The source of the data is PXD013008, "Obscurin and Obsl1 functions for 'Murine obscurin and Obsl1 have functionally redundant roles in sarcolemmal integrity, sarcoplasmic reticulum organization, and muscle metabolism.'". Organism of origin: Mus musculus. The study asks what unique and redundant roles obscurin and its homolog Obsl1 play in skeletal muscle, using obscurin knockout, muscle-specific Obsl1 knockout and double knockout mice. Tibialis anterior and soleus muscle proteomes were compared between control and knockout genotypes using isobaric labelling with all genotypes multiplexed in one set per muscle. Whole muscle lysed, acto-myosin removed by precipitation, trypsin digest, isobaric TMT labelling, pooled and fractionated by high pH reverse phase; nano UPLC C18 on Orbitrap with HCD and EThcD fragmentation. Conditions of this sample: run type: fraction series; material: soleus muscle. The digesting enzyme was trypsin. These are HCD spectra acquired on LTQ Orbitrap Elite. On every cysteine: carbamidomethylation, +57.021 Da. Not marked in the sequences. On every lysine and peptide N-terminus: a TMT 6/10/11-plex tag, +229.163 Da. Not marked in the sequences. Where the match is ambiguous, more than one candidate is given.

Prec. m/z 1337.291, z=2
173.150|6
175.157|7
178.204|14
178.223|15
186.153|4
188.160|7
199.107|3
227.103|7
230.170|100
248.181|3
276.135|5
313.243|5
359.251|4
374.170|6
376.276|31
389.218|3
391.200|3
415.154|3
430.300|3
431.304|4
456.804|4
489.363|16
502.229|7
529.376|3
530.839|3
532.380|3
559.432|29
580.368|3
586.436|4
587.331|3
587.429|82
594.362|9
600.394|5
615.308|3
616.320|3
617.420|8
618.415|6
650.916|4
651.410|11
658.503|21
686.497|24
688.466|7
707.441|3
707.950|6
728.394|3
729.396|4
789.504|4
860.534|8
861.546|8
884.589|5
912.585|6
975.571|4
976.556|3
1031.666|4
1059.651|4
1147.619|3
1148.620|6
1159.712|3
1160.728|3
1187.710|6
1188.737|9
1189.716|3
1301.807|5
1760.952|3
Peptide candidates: {"KVPEFQLLIGDDATAQLK": "secure"}
PTMs: only the fixed ones | Elemental formula: C114[13C]12H208N25[15N]3O34 | Share of listed intensity explained: 67% | Cleavages seen: 13 of 17 | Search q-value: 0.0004 | Taxon: Mus musculus
Peak assignments:
- 376.276: y1
- 489.363: y2
- 617.420: y3
- 688.466: y4
- 789.504: y5
- 860.534: y6
- 975.571: y7
- 1147.619: y9
- 587.429: b1
- 686.497: b2
- 912.585: b4
- 1059.651: b5
- 1187.710: b6
- 359.251: y1-NH3
- 600.394: y3-NH3
- 559.432: a1
- 658.503: a2
- 1031.666: a5
- 199.107: PE-CO internal
- 227.103: PE internal
- 276.135: FQ internal
- 374.170: PEF internal
- 389.218: FQL internal
- 502.229: PEFQ internal
- 728.394: PEFQLL internal
- 230.170: intact tag